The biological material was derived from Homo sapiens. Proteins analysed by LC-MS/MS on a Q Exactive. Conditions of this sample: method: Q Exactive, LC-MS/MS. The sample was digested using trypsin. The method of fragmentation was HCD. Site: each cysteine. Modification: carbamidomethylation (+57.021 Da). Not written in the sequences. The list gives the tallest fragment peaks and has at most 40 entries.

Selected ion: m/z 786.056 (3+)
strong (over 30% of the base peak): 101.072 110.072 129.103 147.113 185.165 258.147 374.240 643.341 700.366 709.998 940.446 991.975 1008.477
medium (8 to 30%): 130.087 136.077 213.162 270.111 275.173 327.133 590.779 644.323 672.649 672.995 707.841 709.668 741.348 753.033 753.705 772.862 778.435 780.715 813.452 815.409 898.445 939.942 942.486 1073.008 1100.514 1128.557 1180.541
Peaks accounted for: {"Imm-Q": 101.072, "Imm-H": 110.072, "y1-H2O+": 129.103, "y1-NH3+": 130.087, "Imm-Y": 136.077, "y1+": 147.113, "a2+": 185.165, "b2+": 213.162, "y2-NH3+": 258.147, "internal PGN[+0.9840]": 270.111, "y2+": 275.173, "internal GPGN[+0.9840]": 327.133, "y3+": 374.240, "y6+": 643.341, "y18+++": 672.649, "y7+": 700.366, "b12++": 707.841, "y20+++": 753.033, "y8+": 813.452, "b7+": 898.445, "y17++": 939.942, "y17++ M+1": 940.446, "y9+": 942.486, "b18++": 991.975, "y18++": 1008.477, "b9+": 1100.514, "y11+": 1128.557}
First choice: VLQHYQESDKGEELGPGN[+0.9840]VQK
Est. probability: 99%
Modifications: deamidation on N18 | Molecular formula: C101H158N28O37 | Bond coverage: 14 of 20 | Protein match: Mitochondrial carrier homolog 2 (MTCH2, Q9Y6C9) | Position in protein: 91-111 | Organism: Homo sapiens | Observed mass: 2355.146 Da